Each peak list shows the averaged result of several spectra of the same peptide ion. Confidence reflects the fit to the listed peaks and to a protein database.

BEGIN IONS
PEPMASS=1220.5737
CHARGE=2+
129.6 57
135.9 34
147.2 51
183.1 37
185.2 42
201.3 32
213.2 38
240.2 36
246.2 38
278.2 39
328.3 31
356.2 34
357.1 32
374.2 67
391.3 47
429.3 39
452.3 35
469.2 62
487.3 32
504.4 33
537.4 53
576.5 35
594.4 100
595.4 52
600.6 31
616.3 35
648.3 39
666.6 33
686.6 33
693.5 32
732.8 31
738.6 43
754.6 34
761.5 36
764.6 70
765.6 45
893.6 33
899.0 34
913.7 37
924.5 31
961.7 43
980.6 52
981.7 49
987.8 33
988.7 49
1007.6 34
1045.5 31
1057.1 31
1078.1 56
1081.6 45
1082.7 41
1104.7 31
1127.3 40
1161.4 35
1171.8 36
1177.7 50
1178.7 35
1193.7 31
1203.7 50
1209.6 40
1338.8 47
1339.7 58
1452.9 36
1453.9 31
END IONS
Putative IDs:
1) IVDWTDEELEQ(+0.98)TSEAVGYGAVK [confident]
Mods: deamidation on Q11
Share of listed intensity explained: 38%
Backbone bonds with an ion: 15 of 21
Stretches of unproven order: I1-V2, W4-T5, D6-E8, E10-Q11, G19-A20
Annotated peaks:
147.2: y1
185.2: a2
213.2: b2
246.2: y2
328.3: b3
374.2: y4
537.4: y5
594.4: y6
595.4: y6 13C
693.5: y7
764.6: y8
765.6: y8 13C
893.6: y9
913.7: y17++
980.6: y10
988.7: b8
1057.1: y19++
1081.6: y11
1339.7: y13
1452.9: y14
1453.9: y14 13C

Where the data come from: Source organism: Zea mays. Fragmentation = HCD. Fragment m/z values are accurate only to about 0.5.